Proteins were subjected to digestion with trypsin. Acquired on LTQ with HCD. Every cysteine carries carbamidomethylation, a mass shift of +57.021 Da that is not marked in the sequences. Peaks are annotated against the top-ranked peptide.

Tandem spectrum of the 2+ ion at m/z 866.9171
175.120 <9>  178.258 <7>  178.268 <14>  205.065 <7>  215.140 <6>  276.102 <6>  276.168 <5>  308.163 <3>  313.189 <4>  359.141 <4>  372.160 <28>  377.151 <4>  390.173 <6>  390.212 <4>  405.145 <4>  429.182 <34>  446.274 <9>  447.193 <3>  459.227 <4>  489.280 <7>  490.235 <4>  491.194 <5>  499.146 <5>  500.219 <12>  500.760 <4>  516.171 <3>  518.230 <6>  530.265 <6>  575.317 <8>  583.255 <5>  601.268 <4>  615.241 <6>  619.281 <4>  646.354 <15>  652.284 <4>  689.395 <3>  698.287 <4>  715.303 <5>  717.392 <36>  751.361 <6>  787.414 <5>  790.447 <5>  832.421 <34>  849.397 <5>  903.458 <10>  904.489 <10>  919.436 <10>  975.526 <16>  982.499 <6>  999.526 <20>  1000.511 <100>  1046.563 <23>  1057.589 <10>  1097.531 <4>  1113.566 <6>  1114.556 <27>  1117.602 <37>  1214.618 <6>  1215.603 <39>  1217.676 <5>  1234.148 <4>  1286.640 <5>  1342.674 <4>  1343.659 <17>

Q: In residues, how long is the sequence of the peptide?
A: 17 residues in total.

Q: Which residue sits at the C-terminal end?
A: R = arginine.

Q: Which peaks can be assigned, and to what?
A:
ion	m/z
y1	175.120
internal M(+15.99)G	205.065
a2	215.140
internal M(+15.99)GA	276.102
b3-H2O	372.160
internal M(+15.99)GAT	377.151
b3	390.173
b4-H2O	429.182
y4	446.274
b4	447.193
a5	490.235
b5-H2O	500.219
y10 2+	500.760
b5	518.230
y5	575.317
b6-H2O	601.268
b6	619.281
y6	646.354
y7	717.392
y8	832.421
y9	903.458
y10-H2O	982.499
y10	1000.511
y11-NH3	1097.531
y11	1114.556
y12	1215.603
y13	1286.640
y14	1343.659

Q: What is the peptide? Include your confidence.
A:
1) EIM(+15.99)GATNPAN(+0.98)AAEGTIR 99%

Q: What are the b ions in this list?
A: b3, b4, b5 and b6.